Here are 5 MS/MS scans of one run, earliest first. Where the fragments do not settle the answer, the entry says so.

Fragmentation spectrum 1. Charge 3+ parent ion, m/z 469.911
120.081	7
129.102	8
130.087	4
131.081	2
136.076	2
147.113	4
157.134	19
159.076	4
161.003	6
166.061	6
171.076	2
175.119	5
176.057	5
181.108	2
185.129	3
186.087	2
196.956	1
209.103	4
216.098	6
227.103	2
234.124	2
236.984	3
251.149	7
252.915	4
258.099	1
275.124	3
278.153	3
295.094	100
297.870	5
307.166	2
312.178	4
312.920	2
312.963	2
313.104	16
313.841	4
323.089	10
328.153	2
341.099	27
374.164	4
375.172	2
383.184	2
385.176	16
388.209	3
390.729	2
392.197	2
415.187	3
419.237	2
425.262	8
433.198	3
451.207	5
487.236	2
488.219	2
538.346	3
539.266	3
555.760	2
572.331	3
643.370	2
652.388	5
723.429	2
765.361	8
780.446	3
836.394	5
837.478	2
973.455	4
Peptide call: AIIHHAPEFNMK
Confidence in the match: secure
Modifications: none; Theoretical neutral mass: 1406.7129 Da; Backbone bonds with an ion: 9 of 11
Annotated peaks:
y1 147.113
y2 278.153
y3 392.197
y4 539.266
y6 765.361
y6++ 383.184
y7 836.394
y8 973.455
y8++ 487.236
y9++ 555.760
b2 185.129
b5 572.331
b6 643.370
y1-H2O 129.102
y1-NH3 130.087
y3-NH3 375.172
a2 157.134
imm F 120.081

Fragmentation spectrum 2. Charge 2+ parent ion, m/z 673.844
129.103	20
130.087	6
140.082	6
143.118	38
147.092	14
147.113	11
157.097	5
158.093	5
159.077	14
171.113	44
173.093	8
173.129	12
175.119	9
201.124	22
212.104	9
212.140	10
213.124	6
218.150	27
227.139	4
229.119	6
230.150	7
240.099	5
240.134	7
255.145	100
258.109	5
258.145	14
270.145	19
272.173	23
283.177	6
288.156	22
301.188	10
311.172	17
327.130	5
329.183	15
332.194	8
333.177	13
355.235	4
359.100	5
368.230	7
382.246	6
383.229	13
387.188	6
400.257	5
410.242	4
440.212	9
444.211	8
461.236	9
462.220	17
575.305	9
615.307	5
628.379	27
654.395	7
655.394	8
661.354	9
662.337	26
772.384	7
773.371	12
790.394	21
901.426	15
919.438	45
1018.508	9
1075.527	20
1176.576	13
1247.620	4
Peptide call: VATGVQ(+0.98)QSIEN(+0.98)AK
Confidence in the match: secure
Modifications: deamidation on Q6 and deamidation on N11; Theoretical neutral mass: 1345.6725 Da; Backbone bonds with an ion: 12 of 12
Annotated peaks:
y1 147.113
y2 218.150
y3 333.177
y4 462.220
y5 575.305
y6 662.337
y7 790.394
y8 919.438
y9 1018.508
y10 1075.527
y11 1176.576
y12 1247.620
b2 171.113
b4 329.183
b8 772.384
y1-H2O 129.103
y1-NH3 130.087
y2-NH3 201.124
y4-H2O 444.211
y7-NH3 773.371
y7-NH3++ 387.188
y8-H2O 901.426
y12-H2O++ 615.307
b4-H2O 311.172
b5-H2O 410.242
a2 143.118
a4 301.188
internal GV 157.097
internal TG 159.077
internal AT 173.093
internal VQ(+0.98) 229.119
internal TGV-H2O 240.134
internal Q(+0.98)Q 258.109
internal TGV 258.145

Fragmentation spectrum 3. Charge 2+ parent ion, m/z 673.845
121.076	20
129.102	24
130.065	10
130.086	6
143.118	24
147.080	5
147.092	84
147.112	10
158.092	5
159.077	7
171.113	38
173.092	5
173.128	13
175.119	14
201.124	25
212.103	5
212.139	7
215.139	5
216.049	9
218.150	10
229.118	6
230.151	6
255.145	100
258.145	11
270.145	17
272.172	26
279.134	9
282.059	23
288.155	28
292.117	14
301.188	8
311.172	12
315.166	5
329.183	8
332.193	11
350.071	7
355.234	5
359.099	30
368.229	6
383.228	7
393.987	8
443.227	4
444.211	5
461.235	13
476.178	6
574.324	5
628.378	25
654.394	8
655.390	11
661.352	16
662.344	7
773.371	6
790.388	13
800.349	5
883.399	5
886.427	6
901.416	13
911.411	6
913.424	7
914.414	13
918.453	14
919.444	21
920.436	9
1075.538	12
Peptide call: VATGVQ(+0.98)Q(+0.98)SIENAK
Confidence in the match: probable
Modifications: deamidation on Q6 and deamidation on Q7; Theoretical neutral mass: 1345.6725 Da; Backbone bonds with an ion: 11 of 12
Annotated peaks:
y1 147.112
y2 218.150
y3 332.193
y4 461.235
y5 574.324
y6 661.352
y7 790.388
y8 919.444
y10 1075.538
b2 171.113
b4 329.183
b8 773.371
y1-H2O 129.102
y1-NH3 130.086
y2-NH3 201.124
y3-NH3 315.166
y4-H2O 443.227
y4-NH3 444.211
y8-H2O 901.416
b4-H2O 311.172
a2 143.118
a4 301.188
internal TGV 258.145

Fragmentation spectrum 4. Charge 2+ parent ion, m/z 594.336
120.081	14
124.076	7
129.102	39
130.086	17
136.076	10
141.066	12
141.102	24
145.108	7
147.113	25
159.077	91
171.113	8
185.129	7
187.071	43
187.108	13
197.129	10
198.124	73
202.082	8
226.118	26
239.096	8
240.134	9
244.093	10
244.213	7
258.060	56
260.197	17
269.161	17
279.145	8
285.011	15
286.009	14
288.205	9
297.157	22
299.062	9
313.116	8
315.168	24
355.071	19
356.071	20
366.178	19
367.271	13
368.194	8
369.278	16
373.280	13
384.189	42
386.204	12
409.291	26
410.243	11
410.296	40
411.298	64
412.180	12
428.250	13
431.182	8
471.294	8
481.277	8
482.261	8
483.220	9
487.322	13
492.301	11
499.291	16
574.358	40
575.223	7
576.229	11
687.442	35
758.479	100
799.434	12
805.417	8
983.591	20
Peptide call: DAGSVALSNLIK
Confidence in the match: secure
Modifications: none; Theoretical neutral mass: 1186.6558 Da; Backbone bonds with an ion: 9 of 11
Annotated peaks:
y1 147.113
y2 260.197
y3 373.280
y4 487.322
y5 574.358
y6 687.442
y7 758.479
b2 187.071
b3 244.093
y1-H2O 129.102
y1-NH3 130.086
y10-H2O 983.591
y10-H2O++ 492.301
b4-H2O 313.116
b5-H2O 412.180
b6-H2O 483.220
a2 159.077
internal LSN-H2O 297.157
internal LSN 315.168
internal ALSN 386.204
internal LSNL 428.250

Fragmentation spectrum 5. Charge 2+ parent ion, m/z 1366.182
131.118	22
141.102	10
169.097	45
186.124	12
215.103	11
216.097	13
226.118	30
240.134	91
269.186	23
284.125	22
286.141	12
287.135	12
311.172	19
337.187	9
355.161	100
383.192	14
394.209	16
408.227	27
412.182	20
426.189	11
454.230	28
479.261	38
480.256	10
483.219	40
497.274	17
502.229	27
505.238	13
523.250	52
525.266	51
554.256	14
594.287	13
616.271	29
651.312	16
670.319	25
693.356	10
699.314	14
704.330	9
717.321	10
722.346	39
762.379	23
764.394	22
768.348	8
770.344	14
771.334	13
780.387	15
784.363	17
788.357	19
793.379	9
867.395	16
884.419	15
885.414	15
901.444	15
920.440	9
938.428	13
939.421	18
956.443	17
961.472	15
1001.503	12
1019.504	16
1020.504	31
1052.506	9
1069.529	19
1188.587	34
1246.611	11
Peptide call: DVAPAAPAAPADQAPTVPAPQEFNTAIT
Confidence in the match: favoured
Annotated peaks:
y9 1020.504
y11 1188.587
b2 215.103
b3 286.141
b4 383.192
b5 454.230
b6 525.266
b8 693.356
b9 764.394
b14 1246.611
a6 497.274

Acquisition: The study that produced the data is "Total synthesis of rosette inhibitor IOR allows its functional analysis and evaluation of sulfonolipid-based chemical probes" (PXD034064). Digestion was done with trypsin.